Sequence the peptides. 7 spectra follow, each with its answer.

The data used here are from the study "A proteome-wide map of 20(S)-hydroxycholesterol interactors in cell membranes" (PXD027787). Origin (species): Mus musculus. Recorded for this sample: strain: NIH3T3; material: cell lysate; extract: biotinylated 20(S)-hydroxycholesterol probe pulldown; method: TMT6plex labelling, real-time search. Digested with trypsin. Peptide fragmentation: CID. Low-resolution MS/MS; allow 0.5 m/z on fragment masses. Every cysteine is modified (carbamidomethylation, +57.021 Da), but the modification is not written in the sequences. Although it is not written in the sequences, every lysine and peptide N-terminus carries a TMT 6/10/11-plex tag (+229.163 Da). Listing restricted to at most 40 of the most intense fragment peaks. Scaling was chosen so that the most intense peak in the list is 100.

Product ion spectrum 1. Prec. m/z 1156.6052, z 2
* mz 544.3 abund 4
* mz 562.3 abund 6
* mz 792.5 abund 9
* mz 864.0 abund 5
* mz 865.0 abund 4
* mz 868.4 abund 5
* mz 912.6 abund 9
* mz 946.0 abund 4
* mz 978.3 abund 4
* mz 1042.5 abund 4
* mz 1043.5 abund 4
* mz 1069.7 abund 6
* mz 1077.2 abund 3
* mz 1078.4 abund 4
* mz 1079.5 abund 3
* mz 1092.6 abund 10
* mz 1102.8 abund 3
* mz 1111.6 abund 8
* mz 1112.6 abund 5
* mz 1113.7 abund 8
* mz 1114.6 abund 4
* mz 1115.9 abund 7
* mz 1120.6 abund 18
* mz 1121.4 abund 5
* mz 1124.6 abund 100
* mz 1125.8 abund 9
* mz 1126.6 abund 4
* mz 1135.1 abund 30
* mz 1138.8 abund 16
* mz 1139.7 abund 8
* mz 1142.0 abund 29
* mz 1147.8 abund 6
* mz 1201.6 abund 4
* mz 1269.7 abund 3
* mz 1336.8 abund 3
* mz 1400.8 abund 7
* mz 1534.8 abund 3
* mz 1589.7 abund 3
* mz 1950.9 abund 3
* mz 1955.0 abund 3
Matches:
- GAPGVSVDMNITYM[Oxidation]SPAK (probable)
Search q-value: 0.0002
Stretches of unproven order: G1-A2, P3-D8, N10-I11, T12-Y13, M14-S15, P16-K18
Peak identities:
y3	544.3
b8	912.6
y16(2+)	978.3
y7	1042.5
y8-NH3	1138.8
precursor-H2O(2+)	1147.8
y9	1269.7
y10	1400.8
b13	1534.8
y16	1955.0

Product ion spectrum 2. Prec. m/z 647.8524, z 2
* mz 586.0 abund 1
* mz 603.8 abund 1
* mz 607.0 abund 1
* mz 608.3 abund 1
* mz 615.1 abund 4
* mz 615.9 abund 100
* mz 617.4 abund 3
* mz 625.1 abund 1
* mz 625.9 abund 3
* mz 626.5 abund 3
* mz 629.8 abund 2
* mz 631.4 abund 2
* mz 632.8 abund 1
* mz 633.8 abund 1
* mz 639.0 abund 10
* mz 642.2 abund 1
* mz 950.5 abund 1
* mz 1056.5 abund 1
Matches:
- SM[Oxidation]SGTIQLGR (probable)
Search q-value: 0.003
Stretches of unproven order: S1-R10
Peak identities:
precursor-H2O(2+)	639.0

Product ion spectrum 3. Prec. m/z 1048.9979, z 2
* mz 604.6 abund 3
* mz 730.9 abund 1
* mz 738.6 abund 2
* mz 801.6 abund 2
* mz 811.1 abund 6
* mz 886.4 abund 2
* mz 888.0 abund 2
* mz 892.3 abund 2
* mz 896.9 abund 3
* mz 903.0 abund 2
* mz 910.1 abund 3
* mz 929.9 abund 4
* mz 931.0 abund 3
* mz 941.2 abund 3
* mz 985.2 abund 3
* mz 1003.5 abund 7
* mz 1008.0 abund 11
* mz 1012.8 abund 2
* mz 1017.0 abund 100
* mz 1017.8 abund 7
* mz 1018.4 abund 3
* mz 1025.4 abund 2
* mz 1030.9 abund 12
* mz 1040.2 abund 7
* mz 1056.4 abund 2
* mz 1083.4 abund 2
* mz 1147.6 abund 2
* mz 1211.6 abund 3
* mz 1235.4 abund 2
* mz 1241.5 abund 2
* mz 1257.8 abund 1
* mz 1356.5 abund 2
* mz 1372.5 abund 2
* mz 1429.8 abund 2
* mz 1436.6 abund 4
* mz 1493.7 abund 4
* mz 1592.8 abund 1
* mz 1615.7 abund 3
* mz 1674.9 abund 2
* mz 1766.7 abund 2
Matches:
- TSSVGPGAGAGSVM[Oxidation]GCTEAR (probable)
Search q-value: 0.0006
Stretches of unproven order: S2-V4, P6-A8, G9-R20
Peak identities:
b8	886.4
y12	1211.6
y15	1436.6
y16	1493.7
y19	1766.7

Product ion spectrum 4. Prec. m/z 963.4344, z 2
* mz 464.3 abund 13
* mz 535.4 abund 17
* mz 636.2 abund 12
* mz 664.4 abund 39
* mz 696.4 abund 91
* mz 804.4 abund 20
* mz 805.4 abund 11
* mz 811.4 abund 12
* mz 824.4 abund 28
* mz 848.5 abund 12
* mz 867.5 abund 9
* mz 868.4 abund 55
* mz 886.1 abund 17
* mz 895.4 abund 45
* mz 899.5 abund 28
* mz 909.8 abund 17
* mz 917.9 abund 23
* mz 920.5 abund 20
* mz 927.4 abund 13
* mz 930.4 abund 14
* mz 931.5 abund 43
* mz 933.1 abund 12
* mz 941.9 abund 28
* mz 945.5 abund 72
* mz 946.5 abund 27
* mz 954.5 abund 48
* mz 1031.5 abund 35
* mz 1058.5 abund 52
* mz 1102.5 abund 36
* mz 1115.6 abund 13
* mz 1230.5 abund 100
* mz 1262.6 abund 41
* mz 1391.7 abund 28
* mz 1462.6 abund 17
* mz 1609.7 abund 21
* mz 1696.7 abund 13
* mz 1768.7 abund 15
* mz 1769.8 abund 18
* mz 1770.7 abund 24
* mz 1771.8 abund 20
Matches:
- SFAECAYGDCCK (confident)
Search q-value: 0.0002
Stretches of unproven order: C10-K12
Peak identities:
b2	464.3
b3	535.4
b4	664.4
y3	696.4
y4	811.4
b5	824.4
y5	868.4
b6	895.4
precursor-H2O(2+)	954.5
y6	1031.5
b7	1058.5
y7	1102.5
b8	1115.6
b9	1230.5
y8	1262.6
y9	1391.7
y10	1462.6
y11	1609.7

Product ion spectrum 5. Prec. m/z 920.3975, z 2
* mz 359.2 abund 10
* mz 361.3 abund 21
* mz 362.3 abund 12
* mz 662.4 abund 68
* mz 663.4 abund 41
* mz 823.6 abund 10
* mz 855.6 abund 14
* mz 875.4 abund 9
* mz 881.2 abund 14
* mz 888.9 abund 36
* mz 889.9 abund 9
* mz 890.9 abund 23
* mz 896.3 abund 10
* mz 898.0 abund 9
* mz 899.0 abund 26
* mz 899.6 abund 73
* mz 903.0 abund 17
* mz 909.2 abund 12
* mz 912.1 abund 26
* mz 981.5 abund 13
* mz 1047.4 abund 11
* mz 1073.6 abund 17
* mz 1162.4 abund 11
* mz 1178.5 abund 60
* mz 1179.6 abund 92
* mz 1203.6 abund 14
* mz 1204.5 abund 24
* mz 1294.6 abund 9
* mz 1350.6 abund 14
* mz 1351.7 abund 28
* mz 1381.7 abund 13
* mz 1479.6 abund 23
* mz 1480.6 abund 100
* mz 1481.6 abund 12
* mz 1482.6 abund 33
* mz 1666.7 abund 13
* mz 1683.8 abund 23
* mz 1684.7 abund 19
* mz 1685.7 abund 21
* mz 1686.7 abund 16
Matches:
- ETSDCSYMFEWR (confident)
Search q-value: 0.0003
Stretches of unproven order: T2-D4, C5-M8, W11-R12
Peak identities:
b1	359.2
y2	361.3
b4	662.4
y8	1178.5
b8	1203.6
b9	1350.6
b10	1479.6
y11	1481.6

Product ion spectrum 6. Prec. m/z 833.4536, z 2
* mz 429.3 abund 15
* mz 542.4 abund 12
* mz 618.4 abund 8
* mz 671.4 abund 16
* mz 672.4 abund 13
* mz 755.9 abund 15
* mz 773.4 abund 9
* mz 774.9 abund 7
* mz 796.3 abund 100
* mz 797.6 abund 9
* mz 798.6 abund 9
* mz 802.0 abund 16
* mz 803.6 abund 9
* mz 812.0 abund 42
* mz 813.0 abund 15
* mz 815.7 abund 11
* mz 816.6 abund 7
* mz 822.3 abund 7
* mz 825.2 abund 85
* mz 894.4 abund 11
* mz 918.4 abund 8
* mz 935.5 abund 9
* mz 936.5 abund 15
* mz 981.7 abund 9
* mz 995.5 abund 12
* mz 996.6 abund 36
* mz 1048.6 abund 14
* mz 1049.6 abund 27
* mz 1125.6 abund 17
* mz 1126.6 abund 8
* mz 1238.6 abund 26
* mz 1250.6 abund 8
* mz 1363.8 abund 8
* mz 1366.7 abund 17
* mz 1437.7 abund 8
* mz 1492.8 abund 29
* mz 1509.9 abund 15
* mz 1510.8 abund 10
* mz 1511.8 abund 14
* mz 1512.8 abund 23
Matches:
- AQLETYISNLER (confident)
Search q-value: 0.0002
Stretches of unproven order: A1-Q2, S8-R12
Peak identities:
b2	429.3
b3	542.4
y5	618.4
b4	671.4
y7	894.4
b6-NH3	918.4
b6	935.5
y8	995.5
b7	1048.6

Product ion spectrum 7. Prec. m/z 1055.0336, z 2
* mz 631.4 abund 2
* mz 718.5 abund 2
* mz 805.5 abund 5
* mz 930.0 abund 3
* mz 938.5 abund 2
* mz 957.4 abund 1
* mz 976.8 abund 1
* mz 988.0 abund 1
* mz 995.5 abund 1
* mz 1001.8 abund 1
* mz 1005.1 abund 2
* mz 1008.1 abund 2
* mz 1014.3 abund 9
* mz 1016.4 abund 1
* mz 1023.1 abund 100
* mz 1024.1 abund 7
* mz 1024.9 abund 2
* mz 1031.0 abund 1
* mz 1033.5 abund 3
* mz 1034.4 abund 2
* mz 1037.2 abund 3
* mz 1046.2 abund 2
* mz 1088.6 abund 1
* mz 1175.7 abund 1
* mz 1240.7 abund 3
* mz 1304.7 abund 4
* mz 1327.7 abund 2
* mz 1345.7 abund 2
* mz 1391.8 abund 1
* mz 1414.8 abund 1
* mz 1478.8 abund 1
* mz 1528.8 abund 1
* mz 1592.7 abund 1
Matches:
- SSLNSSPWSGLM[Oxidation]ALGNSR (probable)
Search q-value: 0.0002
Stretches of unproven order: S1-S6, P7-S9, G10-L11, M12-R18
Peak identities:
b6	805.5
b9	1175.7
y12	1304.7
b11	1345.7